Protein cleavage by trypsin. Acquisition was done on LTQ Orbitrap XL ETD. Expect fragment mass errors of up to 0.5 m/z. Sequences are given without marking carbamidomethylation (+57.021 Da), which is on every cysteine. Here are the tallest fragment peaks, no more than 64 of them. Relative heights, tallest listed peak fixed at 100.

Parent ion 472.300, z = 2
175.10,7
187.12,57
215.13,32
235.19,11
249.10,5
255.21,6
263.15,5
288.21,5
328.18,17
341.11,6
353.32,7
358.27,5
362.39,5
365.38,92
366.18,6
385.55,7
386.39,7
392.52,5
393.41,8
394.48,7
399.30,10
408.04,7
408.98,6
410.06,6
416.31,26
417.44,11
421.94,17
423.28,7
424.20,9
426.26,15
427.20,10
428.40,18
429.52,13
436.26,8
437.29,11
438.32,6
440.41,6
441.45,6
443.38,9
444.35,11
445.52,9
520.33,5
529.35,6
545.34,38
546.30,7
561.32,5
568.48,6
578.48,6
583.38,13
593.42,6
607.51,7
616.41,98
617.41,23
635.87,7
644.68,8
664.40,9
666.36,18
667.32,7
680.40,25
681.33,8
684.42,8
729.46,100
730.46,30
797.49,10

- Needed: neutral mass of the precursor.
  Neutral mass: 942.585 Da; formula: (m/z − 1.00728) × 2.

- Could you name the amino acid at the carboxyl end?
  K (lysine).

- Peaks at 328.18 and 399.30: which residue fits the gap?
  The spacing comes out at 71.12. That corresponds to alanine (A), residue mass 71.04.

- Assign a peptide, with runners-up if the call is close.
  TLLAELRK
Probability correct: 0.99

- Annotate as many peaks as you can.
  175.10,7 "unknown"
187.12,57 "a2+"
215.13,32 "b2+"
235.19,11 "unknown"
249.10,5 "unknown"
255.21,6 "unknown"
263.15,5 "unknown"
288.21,5 "unknown"
328.18,17 "b3+"
341.11,6 "unknown"
353.32,7 "unknown"
358.27,5 "unknown"
362.39,5 "unknown"
365.38,92 "y6++"
366.18,6 "unknown"
385.55,7 "unknown"
386.39,7 "unknown"
392.52,5 "unknown"
393.41,8 "unknown"
394.48,7 "unknown"
399.30,10 "b4+"
408.04,7 "unknown"
408.98,6 "unknown"
410.06,6 "unknown"
416.31,26 "y3+"
417.44,11 "unknown"
421.94,17 "y7++"
423.28,7 "unknown"
424.20,9 "unknown"
426.26,15 "unknown"
427.20,10 "unknown"
428.40,18 "unknown"
429.52,13 "unknown"
436.26,8 "unknown"
437.29,11 "unknown"
438.32,6 "unknown"
440.41,6 "unknown"
441.45,6 "unknown"
443.38,9 "unknown"
444.35,11 "unknown"
445.52,9 "unknown"
520.33,5 "unknown"
529.35,6 "unknown"
545.34,38 "y4+"
546.30,7 "y4+ iso1"
561.32,5 "unknown"
568.48,6 "unknown"
578.48,6 "unknown"
583.38,13 "unknown"
593.42,6 "unknown"
607.51,7 "unknown"
616.41,98 "y5+"
617.41,23 "y5+ iso1"
635.87,7 "unknown"
644.68,8 "unknown"
664.40,9 "unknown"
666.36,18 "unknown"
667.32,7 "unknown"
680.40,25 "unknown"
681.33,8 "unknown"
684.42,8 "unknown"
729.46,100 "y6+"
730.46,30 "y6+ iso1"
797.49,10 "b7+"

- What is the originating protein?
  Putative heat shock 70 kDa protein, mitochondrial (C3747_249g19, A0A2V2VMC7), residues 586 to 593; it is shared, with other genes numbering 7.

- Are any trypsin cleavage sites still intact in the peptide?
  1, located after R7.

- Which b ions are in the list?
  b2, b3, b4 and b7.